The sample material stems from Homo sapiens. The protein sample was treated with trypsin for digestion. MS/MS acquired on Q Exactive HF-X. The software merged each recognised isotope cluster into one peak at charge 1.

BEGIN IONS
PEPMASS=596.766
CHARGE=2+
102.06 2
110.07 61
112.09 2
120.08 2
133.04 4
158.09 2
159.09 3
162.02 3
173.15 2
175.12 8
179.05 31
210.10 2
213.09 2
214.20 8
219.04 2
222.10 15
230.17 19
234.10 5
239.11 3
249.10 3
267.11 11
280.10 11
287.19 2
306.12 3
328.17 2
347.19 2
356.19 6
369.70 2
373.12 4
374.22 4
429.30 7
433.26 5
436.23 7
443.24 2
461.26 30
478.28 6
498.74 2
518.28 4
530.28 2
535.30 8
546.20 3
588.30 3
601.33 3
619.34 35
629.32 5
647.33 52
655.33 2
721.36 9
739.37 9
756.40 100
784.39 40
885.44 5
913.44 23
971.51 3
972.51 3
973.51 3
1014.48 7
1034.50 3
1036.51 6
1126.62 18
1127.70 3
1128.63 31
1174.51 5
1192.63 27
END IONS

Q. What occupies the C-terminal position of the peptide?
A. Cysteine (C).

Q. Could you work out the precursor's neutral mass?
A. 1191.517 Da, from (m/z − 1.00728) × 2.

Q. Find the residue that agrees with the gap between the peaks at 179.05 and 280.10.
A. The spacing comes out at 101.05. That corresponds to threonine (T), residue mass 101.05.

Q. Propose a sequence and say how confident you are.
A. (tmt)-GSSWHETC(cam) - 99%

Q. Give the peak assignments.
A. E immonium 102.06, H immonium 110.07, C(cam) immonium 133.04, W immonium 159.09, y1 179.05, intact tag 230.17, internal HE-CO 239.11, internal HE-H2O 249.10, internal HE 267.11, y2 280.10, b1 287.19, b2 374.22, a3 433.26, b3-H2O 443.24, b3 461.26, b7-H2O++ 498.74, y4 546.20, a4 619.34, b4-H2O 629.32, b4 647.33, a5 756.40, b5 784.39, a6 885.44, b6 913.44, b7 1014.48

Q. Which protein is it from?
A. Four and a half LIM domains protein 2 (FHL2, Q14192), residues 119 to 126.

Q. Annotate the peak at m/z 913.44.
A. At m/z 913.44: b6, corresponding to the first 6 residues (GSSWHE), charge 1+.